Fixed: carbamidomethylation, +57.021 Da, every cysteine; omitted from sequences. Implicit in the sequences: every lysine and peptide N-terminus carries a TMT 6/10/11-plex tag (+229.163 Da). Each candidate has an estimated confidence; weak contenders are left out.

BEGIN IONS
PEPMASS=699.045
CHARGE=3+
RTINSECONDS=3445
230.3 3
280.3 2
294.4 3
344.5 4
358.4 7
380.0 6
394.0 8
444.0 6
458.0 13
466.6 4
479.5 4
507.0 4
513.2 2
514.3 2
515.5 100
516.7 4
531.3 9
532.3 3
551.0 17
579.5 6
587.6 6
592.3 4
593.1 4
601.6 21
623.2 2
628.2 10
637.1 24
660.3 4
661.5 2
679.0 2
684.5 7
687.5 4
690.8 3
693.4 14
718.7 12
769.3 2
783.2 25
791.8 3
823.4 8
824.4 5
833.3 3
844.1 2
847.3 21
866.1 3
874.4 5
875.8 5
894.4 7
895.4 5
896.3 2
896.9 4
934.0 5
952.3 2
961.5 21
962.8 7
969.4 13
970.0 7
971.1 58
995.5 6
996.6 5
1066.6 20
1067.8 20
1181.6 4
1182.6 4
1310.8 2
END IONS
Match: KQAQDATAYEQVER
Assignment confidence: confident, 99%
Bond coverage: 11 of 13
Order not shown by the fragments: A3-Q4, V12-E13
Assignments: 531.3 -> y4 | 660.3 -> y5 | 823.4 -> y6 | 894.4 -> y7 | 995.5 -> y8 | 1066.6 -> y9 | 1181.6 -> y10 | 690.8 -> y12²⁺ | 294.4 -> b1²⁺ | 358.4 -> b2²⁺ | 458.0 -> b4²⁺ | 515.5 -> b5²⁺ | 551.0 -> b6²⁺ | 601.6 -> b7²⁺ | 637.1 -> b8²⁺ | 718.7 -> b9²⁺ | 783.2 -> b10²⁺ | 847.3 -> b11²⁺ | 961.5 -> b13²⁺ | 513.2 -> y4-H2O | 514.3 -> y4-NH3 | 687.5 -> a2 | 693.4 -> p-H2O³⁺ | 532.3 -> y4 iso1 | 661.5 -> y5 iso1 | 895.4 -> y7 iso1

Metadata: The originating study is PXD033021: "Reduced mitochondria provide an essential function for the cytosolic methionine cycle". The sample comes from Paratrimastix pyriformis. Sample conditions: material: cells; tmt channels: differential centrifugation subcellular fractions (LOPIT). The sample was digested using trypsin. The measurements used Orbitrap Fusion as the mass spectrometer and CID for fragmentation. Fragment m/z values are accurate only to about 0.5.